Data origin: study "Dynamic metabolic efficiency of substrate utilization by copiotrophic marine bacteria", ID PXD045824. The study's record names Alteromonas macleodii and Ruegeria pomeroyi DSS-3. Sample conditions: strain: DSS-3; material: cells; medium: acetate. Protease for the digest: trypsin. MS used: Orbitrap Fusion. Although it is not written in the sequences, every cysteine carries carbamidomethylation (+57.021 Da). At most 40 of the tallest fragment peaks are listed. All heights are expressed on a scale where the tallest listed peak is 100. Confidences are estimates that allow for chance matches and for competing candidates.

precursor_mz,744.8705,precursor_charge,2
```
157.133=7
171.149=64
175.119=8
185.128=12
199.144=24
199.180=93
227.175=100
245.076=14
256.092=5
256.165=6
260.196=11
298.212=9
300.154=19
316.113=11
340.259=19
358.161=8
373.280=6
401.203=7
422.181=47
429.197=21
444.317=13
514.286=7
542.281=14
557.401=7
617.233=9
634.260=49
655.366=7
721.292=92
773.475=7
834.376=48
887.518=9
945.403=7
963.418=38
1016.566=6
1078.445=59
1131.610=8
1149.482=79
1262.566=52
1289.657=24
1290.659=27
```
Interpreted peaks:
mz,ion
175.119,y_1
422.181,y_3
634.260,y_5
721.292,y_6
834.376,y_7
963.418,y_8
1078.445,y_9
1149.482,y_10
1262.566,y_11
227.175,b_2
340.259,b_3
655.366,b_6
617.233,y_5-NH3
945.403,y_8-H2O
199.180,a_2
157.133,internal IA-CO
185.128,internal IA
245.076,internal DE
298.212,internal IIA
300.154,internal IAD
316.113,internal ADE
358.161,internal DEI
429.197,internal IADE
Rank 1: LIIADEISPDSCR - 99%
PTMs: only the fixed ones
Explained intensity: 77%
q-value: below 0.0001
Protein: Phosphoribosylaminoimidazole-succinocarboxamide synthase (purC, Q5LS81)
Position in protein: 191-203
Looks chimeric with: VVGTDENTDIALLK [z=2] - b_2 199.144, b_3 256.165, y_2 260.196, y_3 373.280, y_4 444.317, y_5 557.401, y_7 773.475, y_8 887.518, y_9 1016.566, y_12 1289.657